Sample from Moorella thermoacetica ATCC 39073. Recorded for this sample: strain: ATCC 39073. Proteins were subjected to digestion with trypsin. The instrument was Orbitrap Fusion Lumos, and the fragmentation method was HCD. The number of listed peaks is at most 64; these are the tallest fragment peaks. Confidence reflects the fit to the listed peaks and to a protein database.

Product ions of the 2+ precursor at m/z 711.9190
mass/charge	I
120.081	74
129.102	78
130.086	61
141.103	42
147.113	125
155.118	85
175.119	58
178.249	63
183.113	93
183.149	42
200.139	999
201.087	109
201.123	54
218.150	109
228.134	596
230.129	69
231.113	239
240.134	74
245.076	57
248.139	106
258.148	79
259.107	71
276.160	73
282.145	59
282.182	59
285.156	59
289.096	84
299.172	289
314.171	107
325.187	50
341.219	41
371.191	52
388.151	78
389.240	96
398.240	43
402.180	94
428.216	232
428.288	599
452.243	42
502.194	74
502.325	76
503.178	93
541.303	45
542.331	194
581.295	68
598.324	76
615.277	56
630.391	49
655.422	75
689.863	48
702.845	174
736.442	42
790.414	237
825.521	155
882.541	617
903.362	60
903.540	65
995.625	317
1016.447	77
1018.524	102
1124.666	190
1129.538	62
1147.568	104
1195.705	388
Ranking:
* NIAELGIGLNPLAK [99%]
Elemental formula: C64H111N17O19
Monoisotopic mass: 1421.8242 Da
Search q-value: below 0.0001
Identified fragments:
129.102  y1-H2O
130.086  y1-NH3
147.113  y1
200.139  a2
201.087  AE internal
201.123  y2-NH3
218.150  y2
228.134  b2
282.145  b3-NH3
282.182  PLA internal
285.156  GLN internal
299.172  b3
314.171  IAE internal
325.187  LNP internal
341.219  LGIG internal
371.191  AELG internal
398.240  IGLN internal
428.216  b4
428.288  y4
541.303  b5
542.331  y5
581.295  b6-NH3
598.324  b6
825.521  y8
882.541  y9
995.625  y10
1124.666  y11
1195.705  y12
Likely co-fragmented peptide: QFEDIC(cam)QLLEK, 2+, precursor 711.85. Ions: y3 389.240, y4 502.325, y6 790.414, y8 1018.524, y9 1147.568